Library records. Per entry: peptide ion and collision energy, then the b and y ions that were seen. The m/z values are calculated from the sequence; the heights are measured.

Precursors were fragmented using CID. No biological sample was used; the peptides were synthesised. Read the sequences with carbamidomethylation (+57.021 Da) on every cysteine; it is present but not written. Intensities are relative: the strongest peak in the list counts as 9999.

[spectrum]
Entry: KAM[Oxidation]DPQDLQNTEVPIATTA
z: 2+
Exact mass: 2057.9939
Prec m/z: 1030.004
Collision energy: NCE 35
m/e                   Relative intensity    Annotation
462.202               400                   b4
573.324               4899                  y6
672.393               800                   y7
687.313               100                   b6
694.312               100                   b12(2+)
743.846               400                   b13(2+)
792.372               200                   b14(2+)
801.435               200                   y8
802.340               600                   b7
848.914               900                   b15(2+)
884.433               1899                  b16(2+)
902.483               300                   y9
915.424               900                   b8
934.957               1700                  b17(2+)
985.480               1200                  b18(2+)
1016.526              300                   y10
1043.483              500                   b9
1144.584              400                   y11
1157.526              400                   b10
1257.668              300                   y12
1258.573              600                   b11
1387.616              1100                  b12
1486.684              9999                  b13
1597.807              300                   y15
1696.821              600                   b15
1767.858              100                   b16

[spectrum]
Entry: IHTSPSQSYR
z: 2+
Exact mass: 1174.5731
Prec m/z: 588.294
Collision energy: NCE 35
m/e                   Relative intensity    Annotation
251.150               5000                  b2
338.182               2693                  y2
352.198               1538                  b3
439.230               769                   b4
531.752               2693                  y9(2+)
536.283               1153                  b5
553.273               384                   y4
737.358               1538                  y6
824.390               4231                  y7
925.437               9999                  y8

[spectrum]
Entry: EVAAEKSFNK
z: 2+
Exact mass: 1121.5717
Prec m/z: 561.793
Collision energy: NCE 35
m/e                   Relative intensity    Annotation
229.118               1250                  b2
261.156               625                   y2
300.155               625                   b3
408.224               625                   y3
412.219               1875                  y7(2+)
447.738               9999                  y8(2+)
488.740               1250                  b9(2+)
495.256               4375                  y4
497.272               5624                  y9(2+)
500.235               1250                  b5
623.351               4375                  y5
628.330               625                   b6
752.394               3750                  y6
823.431               3750                  y7
862.430               625                   b8
894.468               4375                  y8
976.473               3125                  b9
993.536               1250                  y9

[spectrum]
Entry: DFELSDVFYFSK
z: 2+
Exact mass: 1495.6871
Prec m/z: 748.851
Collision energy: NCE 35
m/e                   Relative intensity    Annotation
234.145               600                   y2
263.103               1500                  b2
381.213               2099                  y3
392.145               3300                  b3
505.229               1899                  b4
544.277               4899                  y4
592.261               1700                  b5
617.803               800                   y10(2+)
691.345               5000                  y5
707.288               1000                  b6
790.413               1600                  y6
806.357               2700                  b7
905.440               3798                  y7
953.425               3000                  b8
992.472               9999                  y8
1105.556              4699                  y9
1116.488              2400                  b9
1234.599              2500                  y10
1263.557              1999                  b10
1350.589              800                   b11

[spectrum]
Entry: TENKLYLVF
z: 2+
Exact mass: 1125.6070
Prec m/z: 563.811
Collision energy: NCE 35
m/e                   Relative intensity    Annotation
166.086               700                   y1
231.098               500                   b2
265.155               1200                  y2
378.239               400                   y3
431.737               2099                  b7(2+)
473.235               1400                  b4
481.271               9999                  b8(2+)
541.302               800                   y4
586.320               500                   b5
654.386               100                   y5
749.383               1100                  b6
782.481               100                   y6
862.467               4199                  b7
896.524               1200                  y7
961.535               4199                  b8

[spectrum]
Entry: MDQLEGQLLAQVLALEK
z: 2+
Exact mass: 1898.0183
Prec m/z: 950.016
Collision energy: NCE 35
m/e                   Relative intensity    Annotation
276.155               300                   y2
375.133               900                   b3
389.239               1899                  y3
460.277               5600                  y4
488.217               800                   b4
573.361               2800                  y5
613.379               200                   y11(2+)
617.260               1700                  b5
672.429               2500                  y6
674.281               400                   b6
800.488               4099                  y7
802.340               1800                  b7
826.983               1000                  y15(2+)
871.525               9999                  y8
884.496               100                   y16(2+)
915.424               3501                  b8
984.609               8100                  y9
1028.508              3899                  b9
1097.693              5800                  y10
1099.545              3300                  b10
1225.751              1600                  y11
1227.604              1800                  b11
1282.773              7597                  y12
1326.672              2400                  b12
1411.816              3300                  y13
1439.756              4299                  b13
1510.793              2099                  b14
1524.900              1000                  y14
1623.877              1600                  b15
1752.920              1000                  b16